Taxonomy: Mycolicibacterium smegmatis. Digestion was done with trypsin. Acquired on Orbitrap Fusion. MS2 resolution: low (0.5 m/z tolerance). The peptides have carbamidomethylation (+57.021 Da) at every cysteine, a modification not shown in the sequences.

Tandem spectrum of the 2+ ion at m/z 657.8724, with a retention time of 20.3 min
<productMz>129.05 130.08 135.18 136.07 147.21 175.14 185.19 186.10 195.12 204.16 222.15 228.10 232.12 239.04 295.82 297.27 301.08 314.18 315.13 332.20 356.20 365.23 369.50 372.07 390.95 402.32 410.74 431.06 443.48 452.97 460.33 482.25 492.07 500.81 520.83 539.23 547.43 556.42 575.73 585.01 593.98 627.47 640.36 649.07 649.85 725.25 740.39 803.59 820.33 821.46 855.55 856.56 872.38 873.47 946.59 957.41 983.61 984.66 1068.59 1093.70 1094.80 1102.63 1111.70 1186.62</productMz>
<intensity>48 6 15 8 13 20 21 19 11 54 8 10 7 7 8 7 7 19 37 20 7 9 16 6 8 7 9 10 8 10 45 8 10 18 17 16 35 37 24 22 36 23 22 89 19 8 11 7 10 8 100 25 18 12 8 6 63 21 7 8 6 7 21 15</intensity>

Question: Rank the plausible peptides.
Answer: IVREELDKQGK (secure)

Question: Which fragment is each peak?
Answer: {"855.55": "b7", "649.07": "parent-H2O²⁺", "983.61": "b8", "204.16": "y2", "460.33": "y4", "556.42": "b9²⁺", "856.56": "b7 13C", "627.47": "b5", "585.01": "b10²⁺", "185.19": "a2", "1111.70": "b9", "984.66": "b8 13C", "332.20": "y3", "314.18": "y3-H2O or b5²⁺", "147.21": "y1", "740.39": "b6", "195.12": "b2-H2O", "946.59": "y8", "443.48": "y4-NH3", "1093.70": "b9-H2O", "1102.63": "y9", "1094.80": "b9-H2O 13C"}